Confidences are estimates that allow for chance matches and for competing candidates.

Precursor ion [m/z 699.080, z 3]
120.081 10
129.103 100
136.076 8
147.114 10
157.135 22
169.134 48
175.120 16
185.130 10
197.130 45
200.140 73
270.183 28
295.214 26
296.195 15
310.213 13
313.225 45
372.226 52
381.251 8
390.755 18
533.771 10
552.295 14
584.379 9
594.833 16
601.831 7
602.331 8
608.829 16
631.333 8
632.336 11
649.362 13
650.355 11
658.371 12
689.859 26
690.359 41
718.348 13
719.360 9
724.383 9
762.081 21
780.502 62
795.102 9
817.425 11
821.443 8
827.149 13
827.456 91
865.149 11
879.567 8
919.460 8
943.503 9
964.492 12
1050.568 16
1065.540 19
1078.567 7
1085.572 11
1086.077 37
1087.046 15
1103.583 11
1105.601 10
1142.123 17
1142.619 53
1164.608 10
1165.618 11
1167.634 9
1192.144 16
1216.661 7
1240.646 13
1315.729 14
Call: AIKEGKFAEEIVPVVIPQK (confidence 90%)
Mods: none
Calculated mass: 2094.2089 Da
Cleavages seen: 8 of 18
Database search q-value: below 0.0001
From protein: Acetyl-CoA acetyltransferase (DEACI_1120, A0A8S0XVR6)
Protein positions: 189-207
Precursor neutral mass: 2094.218 Da
Order not fixed by the main ion series: A1-I2, E4-E10, P13-V14, V15-I16, P17-Q18
Marked peaks: 147.114 y1+, 372.226 y3+, 584.379 y5+, 780.502 y7+, 390.755 y7++, 879.567 y8+, 185.130 b2+, 313.225 b3+, 1103.583 b10+, 552.295 b10++, 1216.661 b11+, 608.829 b11++, 1315.729 b12+, 658.371 b12++, 129.103 y1-H2O+, 295.214 b3-H2O+, 296.195 b3-NH3+, 1085.572 b10-H2O+, 649.362 b12-H2O++, 157.135 a2+, 310.213 int. IVP, 120.081 imm(F)
Further peaks fit a co-eluting peptide: AKIPVIAVDRPAEGPIVTFVGRDNEK, 4+, precursor 698.65. Ions: 200.140 b2+, 718.348 y6+, 817.425 y7+, 964.492 y8+, 1065.540 y9+, 1164.608 y10+

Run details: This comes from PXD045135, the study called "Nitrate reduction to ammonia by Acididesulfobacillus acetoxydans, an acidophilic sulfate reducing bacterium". Sample: Acididesulfobacillus acetoxydans. Sample details: strain: DSM 29876; material: cells; medium: anoxic basal medium with glycerol and yeast extract; time: mid-exponential phase; treatment: nitrate as electron acceptor (20 mM nitrate). Proteins were subjected to digestion with trypsin. Which instrument and fragmentation? Orbitrap Exploris 480 and HCD.